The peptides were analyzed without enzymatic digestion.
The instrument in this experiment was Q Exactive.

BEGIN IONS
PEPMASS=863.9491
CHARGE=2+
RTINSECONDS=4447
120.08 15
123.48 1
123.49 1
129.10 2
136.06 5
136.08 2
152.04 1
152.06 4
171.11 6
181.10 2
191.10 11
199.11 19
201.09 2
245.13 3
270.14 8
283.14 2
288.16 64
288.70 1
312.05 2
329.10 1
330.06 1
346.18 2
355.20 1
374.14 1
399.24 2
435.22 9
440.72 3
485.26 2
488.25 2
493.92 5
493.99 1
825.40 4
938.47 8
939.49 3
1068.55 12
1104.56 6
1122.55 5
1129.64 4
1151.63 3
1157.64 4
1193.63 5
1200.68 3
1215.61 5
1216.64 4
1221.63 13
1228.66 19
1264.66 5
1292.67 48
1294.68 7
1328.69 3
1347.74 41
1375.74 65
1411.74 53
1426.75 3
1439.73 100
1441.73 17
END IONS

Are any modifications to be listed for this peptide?
Yes. Modification entry: cyclisation to pyroglutamate on the N-terminus and oxidation on M5.

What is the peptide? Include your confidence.
(pyro)-QIPEM(ox)ARLPSVAFPTA 99%

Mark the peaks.
1439.73: b13
1375.74: b13-CH4SO
288.16: y3
1411.74: a13
1292.67: b12
199.11: int. PT
1228.66: b12-CH4SO
120.08: imm. F
1221.63: b11
191.10: y2
435.22: y4
270.14: y3-H2O
938.47: b8
1104.56: b10-H2O
171.11: int. VA
1193.63: a11
1122.55: b10
1129.64: y11
825.40: b7
245.13: int. FP
181.10: int. PT-H2O
346.18: int. FPT
488.25: y5-H2O
374.14: int. PEM(ox)

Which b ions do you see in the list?
b7, b8, b10, b11, b12 and b13.

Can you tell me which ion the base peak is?
The peak at m/z 1439.73 is the ion b13, which here means the first 13 residues (QIPEMARLPSVAF), charge 1+.

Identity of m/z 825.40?
Peak at m/z 825.40, assigned b7: the first 7 residues (QIPEMAR), charge 1+.